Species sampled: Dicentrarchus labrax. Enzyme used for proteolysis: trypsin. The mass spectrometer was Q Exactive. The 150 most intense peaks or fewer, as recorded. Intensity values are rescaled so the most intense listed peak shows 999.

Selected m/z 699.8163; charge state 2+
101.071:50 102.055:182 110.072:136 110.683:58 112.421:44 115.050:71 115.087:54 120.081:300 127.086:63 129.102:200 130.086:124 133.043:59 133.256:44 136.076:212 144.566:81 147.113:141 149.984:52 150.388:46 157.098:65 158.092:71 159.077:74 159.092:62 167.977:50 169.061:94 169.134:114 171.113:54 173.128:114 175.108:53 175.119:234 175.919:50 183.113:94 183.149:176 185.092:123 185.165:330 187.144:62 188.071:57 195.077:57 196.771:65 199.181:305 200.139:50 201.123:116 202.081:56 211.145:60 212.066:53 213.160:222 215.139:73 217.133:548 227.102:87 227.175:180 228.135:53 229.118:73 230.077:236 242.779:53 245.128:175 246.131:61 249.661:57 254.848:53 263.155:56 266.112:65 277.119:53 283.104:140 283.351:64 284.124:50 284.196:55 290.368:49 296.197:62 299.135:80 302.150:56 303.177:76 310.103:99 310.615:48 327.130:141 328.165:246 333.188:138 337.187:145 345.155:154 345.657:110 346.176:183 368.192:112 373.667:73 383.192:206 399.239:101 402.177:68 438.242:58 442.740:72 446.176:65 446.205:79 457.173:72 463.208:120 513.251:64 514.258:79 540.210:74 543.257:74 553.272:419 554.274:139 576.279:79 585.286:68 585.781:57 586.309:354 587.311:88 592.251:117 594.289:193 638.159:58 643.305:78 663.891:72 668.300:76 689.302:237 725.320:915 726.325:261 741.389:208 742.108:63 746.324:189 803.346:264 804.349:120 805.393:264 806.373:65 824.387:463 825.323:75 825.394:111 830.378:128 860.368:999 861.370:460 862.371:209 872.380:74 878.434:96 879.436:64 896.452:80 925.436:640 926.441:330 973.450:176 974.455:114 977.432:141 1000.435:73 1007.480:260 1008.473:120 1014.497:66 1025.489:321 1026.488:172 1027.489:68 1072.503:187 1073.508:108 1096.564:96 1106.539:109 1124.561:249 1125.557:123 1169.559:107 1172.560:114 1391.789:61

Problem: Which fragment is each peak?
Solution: 175.119 y1, 553.272 y5, 668.300 y6, 725.320 y7, 824.387 y8, 925.436 y9, 1072.503 y10, 1169.559 y11, 585.286 y11^2, 230.077 b2, 327.130 b3, 158.092 y1-17, 806.373 y8-18, 576.279 y11-18^2, 212.066 b2-18, 310.103 b3-17, 457.173 b4-17, 202.081 a2, 299.135 a3, 328.165 internal-PFT-18, 346.176 internal-PFT, 120.081 immonium F, 554.274 y5+i, 726.325 y7+i, 825.394 y8+i, 926.441 y9+i, 1073.508 y10+i

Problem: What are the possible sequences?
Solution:
* DNPFTVGDSFGSR (confidence 99%)

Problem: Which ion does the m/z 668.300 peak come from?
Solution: The ion y6 accounts for m/z 668.300: the last 6 residues (DSFGSR), charge 1+.

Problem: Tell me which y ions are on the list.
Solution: y1, y5, y6, y7, y8, y9, y10 and y11.

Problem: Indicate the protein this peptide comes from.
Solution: ADP-ribosylation factor GTPase-activating protein 2 (arfgap2, A0A8C4EQ07), residues 382 to 394.